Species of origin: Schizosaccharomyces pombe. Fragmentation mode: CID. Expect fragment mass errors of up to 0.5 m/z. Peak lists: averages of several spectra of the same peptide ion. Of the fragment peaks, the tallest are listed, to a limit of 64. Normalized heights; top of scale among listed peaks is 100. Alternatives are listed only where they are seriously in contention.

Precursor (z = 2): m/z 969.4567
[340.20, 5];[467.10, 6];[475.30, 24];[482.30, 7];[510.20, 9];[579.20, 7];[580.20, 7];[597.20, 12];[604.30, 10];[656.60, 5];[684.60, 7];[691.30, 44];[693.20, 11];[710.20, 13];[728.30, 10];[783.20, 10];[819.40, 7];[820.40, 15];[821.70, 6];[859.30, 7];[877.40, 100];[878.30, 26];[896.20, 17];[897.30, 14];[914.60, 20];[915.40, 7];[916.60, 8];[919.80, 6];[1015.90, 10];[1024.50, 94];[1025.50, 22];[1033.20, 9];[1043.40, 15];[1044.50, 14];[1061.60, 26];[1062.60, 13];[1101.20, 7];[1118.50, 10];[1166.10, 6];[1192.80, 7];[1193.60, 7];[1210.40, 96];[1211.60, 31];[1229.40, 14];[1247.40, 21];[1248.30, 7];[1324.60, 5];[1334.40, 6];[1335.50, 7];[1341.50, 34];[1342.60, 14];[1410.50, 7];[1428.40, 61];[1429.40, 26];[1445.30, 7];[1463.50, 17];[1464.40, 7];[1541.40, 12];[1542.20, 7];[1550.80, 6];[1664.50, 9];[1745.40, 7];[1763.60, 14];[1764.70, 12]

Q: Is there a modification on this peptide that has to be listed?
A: No.

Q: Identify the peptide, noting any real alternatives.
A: GPELLSMWFGESESNVR
How sure: confident, 99%
Also possible: -

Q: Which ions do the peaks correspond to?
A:
- 475.30: y4
- 604.30: y5
- 691.30: y6
- 820.40: y7
- 877.40: y8
- 1024.50: y9
- 1210.40: y10
- 1341.50: y11
- 1428.40: y12
- 1541.40: y13
- 510.20: b5
- 597.20: b6
- 728.30: b7
- 914.60: b8
- 1061.60: b9
- 1118.50: b10
- 1247.40: b11
- 1334.40: b12
- 1463.50: b13
- 1550.80: b14
- 1664.50: b15
- 1763.60: b16
- 859.30: y8-H2O
- 1324.60: y11-NH3
- 1410.50: y12-H2O
- 579.20: b6-H2O
- 710.20: b7-H2O
- 896.20: b8-H2O
- 1043.40: b9-H2O
- 1229.40: b11-H2O
- 482.30: a5
- 878.30: y8 13C
- 915.40: b8 13C
- 1025.50: y9 13C
- 1062.60: b9 13C
- 1211.60: y10 13C
- 1248.30: b11 13C
- 1342.60: y11 13C
- 1429.40: y12 13C
- 1464.40: b13 13C
- 1764.70: b16 13C

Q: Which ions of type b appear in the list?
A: b5, b6, b7, b8, b9, b10, b11, b12, b13, b14, b15 and b16.